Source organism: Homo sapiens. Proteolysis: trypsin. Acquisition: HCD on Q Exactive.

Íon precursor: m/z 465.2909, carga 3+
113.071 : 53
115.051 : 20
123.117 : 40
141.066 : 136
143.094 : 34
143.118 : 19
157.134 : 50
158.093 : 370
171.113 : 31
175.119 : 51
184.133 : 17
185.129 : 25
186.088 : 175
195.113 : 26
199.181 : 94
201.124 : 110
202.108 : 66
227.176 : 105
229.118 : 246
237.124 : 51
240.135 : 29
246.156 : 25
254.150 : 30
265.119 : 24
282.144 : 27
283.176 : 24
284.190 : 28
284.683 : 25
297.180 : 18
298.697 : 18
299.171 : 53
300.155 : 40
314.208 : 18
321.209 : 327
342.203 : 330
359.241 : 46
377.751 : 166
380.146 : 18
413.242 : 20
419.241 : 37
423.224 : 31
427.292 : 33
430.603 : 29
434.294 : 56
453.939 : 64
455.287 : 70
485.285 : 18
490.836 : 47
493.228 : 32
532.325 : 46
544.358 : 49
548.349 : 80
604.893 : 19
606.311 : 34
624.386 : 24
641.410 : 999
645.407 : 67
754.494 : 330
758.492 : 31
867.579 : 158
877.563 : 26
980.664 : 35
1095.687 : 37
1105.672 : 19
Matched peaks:
175.119,y1 +R
246.156,y2 +A
359.241,y3 +L
544.358,y4 +K(cam)
641.410,y5 +P
321.209,y5 2+
754.494,y6 +L
377.751,y6 2+
867.579,y7 +L
434.294,y7 2+
980.664,y8 +L
490.836,y8 2+
1095.687,y9 +D
548.349,y9 2+
604.893,y10 2+ +L
186.088,b2 +NA
299.171,b3 +L
624.386,y5-NH3
282.144,b3-NH3
158.093,a2
157.134,int. AL-CO
185.129,int. AL
199.181,int. LL-CO
201.124,int. LD-CO
227.176,int. LL
229.118,int. LD
283.176,int. PK(cam)
300.155,int. ALD
342.203,int. LDL
413.242,int. ALDL
455.287,int. LDLL
Leading candidate: NALDLLLPK(cam)LAR
Conf.: probable
Elemental formula: C63H112N18O17 | Mass error: +4.0 ppm | Explained intensity: 78% | Bonds covered: 10 of 11 | Protein match: Adenylosuccinate lyase (ADSL, P30566) | Protein positions: 126-137 | Species: Homo sapiens